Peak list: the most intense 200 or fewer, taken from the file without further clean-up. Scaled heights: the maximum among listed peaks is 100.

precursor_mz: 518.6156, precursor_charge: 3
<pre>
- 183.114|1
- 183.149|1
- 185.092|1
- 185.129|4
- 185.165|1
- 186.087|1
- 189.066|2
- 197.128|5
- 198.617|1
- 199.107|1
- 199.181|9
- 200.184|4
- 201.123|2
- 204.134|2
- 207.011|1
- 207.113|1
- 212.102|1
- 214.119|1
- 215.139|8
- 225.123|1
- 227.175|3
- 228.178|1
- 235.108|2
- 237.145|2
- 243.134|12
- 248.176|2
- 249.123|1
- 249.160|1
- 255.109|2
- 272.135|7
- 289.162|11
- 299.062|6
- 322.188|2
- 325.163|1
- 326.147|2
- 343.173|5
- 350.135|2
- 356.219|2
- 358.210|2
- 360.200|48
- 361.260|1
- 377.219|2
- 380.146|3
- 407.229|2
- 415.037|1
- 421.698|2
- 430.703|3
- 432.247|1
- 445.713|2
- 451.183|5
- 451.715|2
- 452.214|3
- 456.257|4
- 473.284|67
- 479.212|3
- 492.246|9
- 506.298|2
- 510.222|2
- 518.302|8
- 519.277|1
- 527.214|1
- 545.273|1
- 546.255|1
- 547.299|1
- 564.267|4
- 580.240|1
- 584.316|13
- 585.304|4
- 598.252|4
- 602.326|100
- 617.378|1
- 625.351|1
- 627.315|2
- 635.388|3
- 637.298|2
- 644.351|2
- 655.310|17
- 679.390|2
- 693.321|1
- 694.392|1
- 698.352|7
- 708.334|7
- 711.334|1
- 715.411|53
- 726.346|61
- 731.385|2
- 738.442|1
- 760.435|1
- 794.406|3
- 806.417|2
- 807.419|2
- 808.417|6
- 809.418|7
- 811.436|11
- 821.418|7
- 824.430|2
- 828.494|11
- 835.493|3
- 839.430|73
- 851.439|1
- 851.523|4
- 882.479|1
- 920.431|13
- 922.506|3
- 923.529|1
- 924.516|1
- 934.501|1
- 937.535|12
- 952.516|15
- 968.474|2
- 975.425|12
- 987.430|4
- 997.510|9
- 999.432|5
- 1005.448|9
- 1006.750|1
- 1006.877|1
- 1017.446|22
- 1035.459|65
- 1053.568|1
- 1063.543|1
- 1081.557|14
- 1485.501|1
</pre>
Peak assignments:
- 289.162: y2+
- 360.200: y3+
- 473.284: y4+
- 237.145: y4++
- 602.326: y5+
- 715.411: y6+
- 358.210: y6++
- 828.494: y7+
- 377.219: b3+
- 492.246: b4+
- 655.310: b5+
- 726.346: b6+
- 839.430: b7+
- 952.516: b8+
- 1081.557: b9+
- 272.135: y2-NH3+
- 343.173: y3-NH3+
- 456.257: y4-NH3+
- 584.316: y5-H2O+
- 585.304: y5-NH3+
- 637.298: b5-H2O+
- 708.334: b6-H2O+
- 821.418: b7-H2O+
- 934.501: b8-H2O+
- 1063.543: b9-H2O+
- 248.176: a2+
- 627.315: a5+
- 698.352: a6+
- 811.436: a7+
- 924.516: a8+
- 1053.568: a9+
- 185.129: int AL
- 186.087: int AN
- 199.181: int LL-CO
- 207.113: int YA-CO
- 215.139: int LE-CO
- 225.123: int LE-H2O
- 227.175: int LL
- 235.108: int YA
- 243.134: int LE
- 249.123: int FT
- 350.135: int DYA
- 356.219: int LLE
- 380.146: int TDY
- 451.183: int TDYA
- 527.214: int FTDY
- 228.178: int LL iso1
Leading candidate: KFTDYALLELANR [confident]
Error: +0.0 ppm; Share of listed intensity explained: 68%; Cleavages seen: 9 of 12; Protein: Urea amidolyase (DUR1,2, P32528); Protein positions: 442-454; Protein's organism: Saccharomyces cerevisiae; Measured neutral mass: 1552.825 Da; Order taken from the database: K1-T3, N12-R13

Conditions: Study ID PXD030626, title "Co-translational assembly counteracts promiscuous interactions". Sample species: Saccharomyces cerevisiae. Conditions of this sample: material: affinity pull-down eluate. Digestion enzyme: trypsin. Acquired on Orbitrap Fusion Lumos. Fragment m/z values are singly charged equivalents where a charge could be assigned, and as recorded otherwise.